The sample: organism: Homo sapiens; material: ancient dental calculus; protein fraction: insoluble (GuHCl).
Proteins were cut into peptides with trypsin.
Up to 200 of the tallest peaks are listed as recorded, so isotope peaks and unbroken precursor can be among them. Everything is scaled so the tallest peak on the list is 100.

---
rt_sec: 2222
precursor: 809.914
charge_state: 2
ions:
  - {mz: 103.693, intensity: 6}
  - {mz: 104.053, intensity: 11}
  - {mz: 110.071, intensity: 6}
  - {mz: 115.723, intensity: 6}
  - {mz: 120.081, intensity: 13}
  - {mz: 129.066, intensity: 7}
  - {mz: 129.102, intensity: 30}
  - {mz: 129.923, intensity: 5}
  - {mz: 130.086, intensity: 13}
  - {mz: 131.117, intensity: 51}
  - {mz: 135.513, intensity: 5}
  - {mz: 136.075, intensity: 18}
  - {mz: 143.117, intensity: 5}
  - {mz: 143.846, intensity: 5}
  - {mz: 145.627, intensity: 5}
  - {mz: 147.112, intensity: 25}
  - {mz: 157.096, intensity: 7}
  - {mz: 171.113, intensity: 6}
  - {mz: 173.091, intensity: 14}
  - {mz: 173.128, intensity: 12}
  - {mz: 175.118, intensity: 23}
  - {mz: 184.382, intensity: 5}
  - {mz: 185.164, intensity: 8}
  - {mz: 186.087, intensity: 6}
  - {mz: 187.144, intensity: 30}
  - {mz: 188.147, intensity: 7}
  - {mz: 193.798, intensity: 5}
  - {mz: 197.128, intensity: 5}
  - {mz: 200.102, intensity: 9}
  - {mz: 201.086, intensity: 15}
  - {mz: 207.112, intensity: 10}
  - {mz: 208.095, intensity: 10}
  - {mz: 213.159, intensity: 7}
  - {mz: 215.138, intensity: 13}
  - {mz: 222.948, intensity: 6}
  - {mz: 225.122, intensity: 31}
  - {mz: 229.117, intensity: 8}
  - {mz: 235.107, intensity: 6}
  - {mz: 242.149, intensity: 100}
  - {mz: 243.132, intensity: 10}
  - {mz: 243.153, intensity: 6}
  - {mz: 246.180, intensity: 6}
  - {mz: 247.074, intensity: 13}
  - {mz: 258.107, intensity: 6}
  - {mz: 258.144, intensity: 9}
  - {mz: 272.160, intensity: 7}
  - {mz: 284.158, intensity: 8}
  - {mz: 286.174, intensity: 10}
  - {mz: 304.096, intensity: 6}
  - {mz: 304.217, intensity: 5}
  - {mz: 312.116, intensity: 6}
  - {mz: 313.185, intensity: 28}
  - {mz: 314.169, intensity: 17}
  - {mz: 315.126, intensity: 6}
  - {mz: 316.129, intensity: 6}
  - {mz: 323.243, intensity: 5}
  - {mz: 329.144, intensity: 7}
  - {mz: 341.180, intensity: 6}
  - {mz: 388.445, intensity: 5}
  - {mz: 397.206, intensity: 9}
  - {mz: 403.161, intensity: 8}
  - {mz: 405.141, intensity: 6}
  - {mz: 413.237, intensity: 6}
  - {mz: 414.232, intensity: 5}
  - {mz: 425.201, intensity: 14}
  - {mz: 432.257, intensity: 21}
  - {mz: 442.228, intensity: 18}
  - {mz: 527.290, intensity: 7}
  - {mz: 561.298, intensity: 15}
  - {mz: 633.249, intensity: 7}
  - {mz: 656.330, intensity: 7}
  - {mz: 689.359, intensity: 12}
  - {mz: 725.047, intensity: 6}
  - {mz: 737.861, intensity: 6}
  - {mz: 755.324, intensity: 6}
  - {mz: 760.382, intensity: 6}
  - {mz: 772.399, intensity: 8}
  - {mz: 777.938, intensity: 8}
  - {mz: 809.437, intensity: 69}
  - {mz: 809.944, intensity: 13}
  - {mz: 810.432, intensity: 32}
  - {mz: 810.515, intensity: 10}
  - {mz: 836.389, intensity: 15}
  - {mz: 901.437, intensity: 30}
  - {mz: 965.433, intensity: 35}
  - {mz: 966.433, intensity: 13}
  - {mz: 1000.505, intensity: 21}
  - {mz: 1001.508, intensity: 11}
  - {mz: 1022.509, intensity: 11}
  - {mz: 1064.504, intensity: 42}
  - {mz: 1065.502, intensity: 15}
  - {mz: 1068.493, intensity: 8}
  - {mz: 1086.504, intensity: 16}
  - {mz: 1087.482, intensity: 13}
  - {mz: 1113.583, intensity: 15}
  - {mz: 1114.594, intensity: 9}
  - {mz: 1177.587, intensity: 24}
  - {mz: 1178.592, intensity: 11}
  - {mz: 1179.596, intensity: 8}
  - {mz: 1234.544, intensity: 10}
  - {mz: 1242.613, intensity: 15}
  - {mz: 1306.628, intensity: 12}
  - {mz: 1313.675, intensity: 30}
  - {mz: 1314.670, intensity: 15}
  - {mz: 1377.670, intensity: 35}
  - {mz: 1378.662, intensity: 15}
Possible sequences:
* LQAELVEM[Oxidation]QEWVK (secure, 99%)
Modified residues: oxidation on M8; Molecular formula: C72H115N17O23S; Theoretical neutral mass: 1617.8072 Da; Explained intensity: 50%; Residues the ladder does not order: L1-Q2
Matched peaks:
147.112  y1
246.180  y2
432.257  y3
561.298  y4
689.359  y5
836.389  y6
965.433  y7
1064.504  y8
1177.587  y9
1306.628  y10
1377.670  y11
242.149  b2
313.185  b3
442.228  b4
129.102  y1-H2O
130.086  y1-NH3
772.399  y6-CH4SO
901.437  y7-CH4SO
1000.505  y8-CH4SO
1113.583  y9-CH4SO
1313.675  y11-CH4SO
225.122  b2-NH3
425.201  b4-NH3
414.232  a4
314.169  internal AEL
329.144  internal QAE
405.141  internal EM[Oxidation]Q
413.237  internal AELV
104.053  Imm-M
243.153  b2 iso1
966.433  y7 iso1
1001.508  y8-CH4SO iso1
1065.502  y8 iso1
1114.594  y9-CH4SO iso1
1178.592  y9 iso1
1179.596  y9 iso2
1314.670  y11-CH4SO iso1
1378.662  y11 iso1
Likely interfering peptide: TALVFGQMDEPPGTR (2+), giving b2 173.091, y1 175.118, b3 286.174, y5 527.290, y6 656.330, y10 1087.482, y11 1234.544